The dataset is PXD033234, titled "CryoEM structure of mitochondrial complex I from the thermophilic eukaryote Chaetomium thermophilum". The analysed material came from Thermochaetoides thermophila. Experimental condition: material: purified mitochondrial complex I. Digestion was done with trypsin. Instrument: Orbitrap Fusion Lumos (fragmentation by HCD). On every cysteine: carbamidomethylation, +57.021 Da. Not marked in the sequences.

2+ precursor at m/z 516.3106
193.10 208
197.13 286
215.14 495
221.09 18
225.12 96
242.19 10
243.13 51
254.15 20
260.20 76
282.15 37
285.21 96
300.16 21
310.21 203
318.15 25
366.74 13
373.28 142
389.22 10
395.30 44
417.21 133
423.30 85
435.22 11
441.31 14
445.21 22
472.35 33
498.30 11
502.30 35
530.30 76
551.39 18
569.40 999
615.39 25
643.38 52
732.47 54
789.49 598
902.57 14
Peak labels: internal GY-CO = 193.10, internal PV = 197.13, a2 = 215.14, internal GY = 221.09, b2-H2O = 225.12, y2-H2O = 242.19, b2 = 243.13, y2 = 260.20, b3-H2O = 282.15, y5++ = 285.21, b3 = 300.16, internal PVL = 310.21, internal GYP = 318.15, y6++ = 366.74, y3 = 373.28, internal GYPV = 417.21, internal PVLL = 423.30, b4-H2O = 445.21, y4 = 472.35, y5 = 569.40, y6 = 732.47, y7 = 789.49, y8 = 902.57
Peptide call: EIGYPVLLK
Assignment confidence: high
Share of listed intensity explained: 92%
Bonds covered: 7 of 8
From protein: Acetyl-CoA hydrolase (CTHT_0015140, G0S1X1)
Position in protein: 840-848
Observed mass: 1030.607 Da
Residues whose order the peaks leave open: L8-K9